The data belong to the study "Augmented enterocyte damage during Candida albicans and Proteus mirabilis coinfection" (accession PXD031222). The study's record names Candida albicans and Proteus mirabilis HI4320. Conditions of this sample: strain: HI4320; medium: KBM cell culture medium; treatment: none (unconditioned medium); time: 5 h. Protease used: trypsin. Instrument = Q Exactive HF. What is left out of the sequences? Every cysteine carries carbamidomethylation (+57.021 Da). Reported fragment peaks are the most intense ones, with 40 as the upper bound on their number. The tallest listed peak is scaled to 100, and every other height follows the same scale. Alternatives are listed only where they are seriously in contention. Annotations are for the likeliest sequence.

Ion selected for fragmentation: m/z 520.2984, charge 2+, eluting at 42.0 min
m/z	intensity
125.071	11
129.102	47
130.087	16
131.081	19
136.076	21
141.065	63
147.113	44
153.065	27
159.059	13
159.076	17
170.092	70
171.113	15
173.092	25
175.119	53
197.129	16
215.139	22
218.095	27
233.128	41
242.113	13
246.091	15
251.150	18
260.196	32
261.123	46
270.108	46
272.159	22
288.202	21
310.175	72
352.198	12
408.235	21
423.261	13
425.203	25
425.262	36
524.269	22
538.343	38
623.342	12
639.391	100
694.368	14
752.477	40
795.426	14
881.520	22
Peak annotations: 131.081 is a2, 141.065 is b2-18, 159.076 is b2, 175.119 is y1, 270.108 is b3-18, 288.202 is y2, 352.198 is internal TLH, 408.235 is y3-17, 425.262 is y3, 538.343 is y4, 639.391 is y5, 752.477 is y6, 881.520 is y7
Assignment: GTEITLHLR
Reliability: 99%
Calculated monoisotopic mass: 1038.5822 Da
Matched intensity: 41%
Cleavages seen: 7 of 8
Species: Proteus mirabilis
Order taken from the database: G1-T2
Probably mixed in: NMTAVVDYK/2 at m/z 520.76, with 147.113 is y1, 246.091 is b2, 310.175 is y2, 425.203 is y3, 524.269 is y4, 623.342 is y5, 795.426 is y7